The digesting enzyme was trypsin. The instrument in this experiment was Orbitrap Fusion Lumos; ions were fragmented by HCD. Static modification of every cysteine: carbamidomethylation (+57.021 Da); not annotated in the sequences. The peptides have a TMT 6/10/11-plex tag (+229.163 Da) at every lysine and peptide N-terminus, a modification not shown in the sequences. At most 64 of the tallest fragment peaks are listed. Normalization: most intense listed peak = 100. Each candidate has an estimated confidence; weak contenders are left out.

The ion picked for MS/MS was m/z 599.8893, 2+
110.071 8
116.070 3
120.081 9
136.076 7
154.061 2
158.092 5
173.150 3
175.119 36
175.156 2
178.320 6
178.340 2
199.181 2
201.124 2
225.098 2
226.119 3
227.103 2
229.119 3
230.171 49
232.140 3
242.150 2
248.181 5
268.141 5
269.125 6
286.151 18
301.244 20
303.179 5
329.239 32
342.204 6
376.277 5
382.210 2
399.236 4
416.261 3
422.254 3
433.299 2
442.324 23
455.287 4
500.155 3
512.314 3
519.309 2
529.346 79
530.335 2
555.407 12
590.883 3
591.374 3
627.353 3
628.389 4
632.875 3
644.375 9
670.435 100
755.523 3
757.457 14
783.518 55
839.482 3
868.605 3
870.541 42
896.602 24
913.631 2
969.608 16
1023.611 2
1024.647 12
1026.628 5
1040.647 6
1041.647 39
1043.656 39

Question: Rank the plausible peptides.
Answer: VLIDLIQR
ID confidence: 0.90
Other contenders: VLLDILQR (0.05)

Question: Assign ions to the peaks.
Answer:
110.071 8 ?
116.070 3 ?
120.081 9 ?
136.076 7 ?
154.061 2 ?
158.092 5 y1-NH3
173.150 3 ?
175.119 36 y1
175.156 2 ?
178.320 6 ?
178.340 2 ?
199.181 2 ?
201.124 2 int(ID-CO)
225.098 2 ?
226.119 3 ?
227.103 2 ?
229.119 3 int(ID)
230.171 49 tag ion
232.140 3 ?
242.150 2 int(IQ)
248.181 5 ?
268.141 5 ?
269.125 6 ?
286.151 18 y2-NH3
301.244 20 a1
303.179 5 y2
329.239 32 b1
342.204 6 int(LID)
376.277 5 ?
382.210 2 ?
399.236 4 y3-NH3
416.261 3 y3
422.254 3 ?
433.299 2 ?
442.324 23 b2
455.287 4 int(LIDL)
500.155 3 ?
512.314 3 y4-NH3
519.309 2 ?
529.346 79 y4
530.335 2 ?
555.407 12 b3
590.883 3 parent-H2O++
591.374 3 parent-NH3++
627.353 3 y5-NH3
628.389 4 ?
632.875 3 ?
644.375 9 y5
670.435 100 b4
755.523 3 a5
757.457 14 y6
783.518 55 b5
839.482 3 ?
868.605 3 a6
870.541 42 y7
896.602 24 b6
913.631 2 ?
969.608 16 ?
1023.611 2 ?
1024.647 12 ?
1026.628 5 ?
1040.647 6 ?
1041.647 39 ?
1043.656 39 ?